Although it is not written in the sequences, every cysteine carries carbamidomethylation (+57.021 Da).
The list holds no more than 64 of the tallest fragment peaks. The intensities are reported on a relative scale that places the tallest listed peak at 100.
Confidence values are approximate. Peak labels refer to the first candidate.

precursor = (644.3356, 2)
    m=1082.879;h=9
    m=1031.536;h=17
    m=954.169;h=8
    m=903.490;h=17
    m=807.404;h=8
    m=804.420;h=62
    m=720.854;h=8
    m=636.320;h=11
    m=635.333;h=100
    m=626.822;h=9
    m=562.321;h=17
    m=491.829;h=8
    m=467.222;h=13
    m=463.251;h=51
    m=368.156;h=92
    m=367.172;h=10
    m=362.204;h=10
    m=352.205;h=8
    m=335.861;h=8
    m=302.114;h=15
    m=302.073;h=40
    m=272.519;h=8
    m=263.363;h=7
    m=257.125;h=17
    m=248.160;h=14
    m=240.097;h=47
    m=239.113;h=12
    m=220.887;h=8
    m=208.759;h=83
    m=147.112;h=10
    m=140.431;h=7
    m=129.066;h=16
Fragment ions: prec-H2O++ (635.333), b_3-NH3 (368.156), y_7 (804.420), y_4 (463.251), b_2-NH3 (240.097), y_8 (903.490), y_5 (562.321), b_2 (257.125), y_9 (1031.536), y_2 (248.160), b_4-NH3 (467.222), b_2-H2O (239.113), b_3-H2O (367.172), y_3 (362.204), y_1 (147.112), b_7-H2O (807.404)
Top hit: QQQVNQVTNTK (prob. 99%)
Modifications: none; Explained intensity: 66%; Bond coverage: 8 of 10; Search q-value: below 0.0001; Measured neutral mass: 1286.657 Da; Order not shown by the fragments: N5-Q6

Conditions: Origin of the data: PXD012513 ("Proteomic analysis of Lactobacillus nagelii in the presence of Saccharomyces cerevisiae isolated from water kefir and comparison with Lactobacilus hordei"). Experimental condition: organism: Liquorilactobacillus hordei; strain: TMW 1.1822; material: whole culture cells; treatment: none (single culture); time: 10 hour; medium: water kefir medium. Digestion was done with trypsin. Fragmentation: HCD; instrument: Q Exactive HF.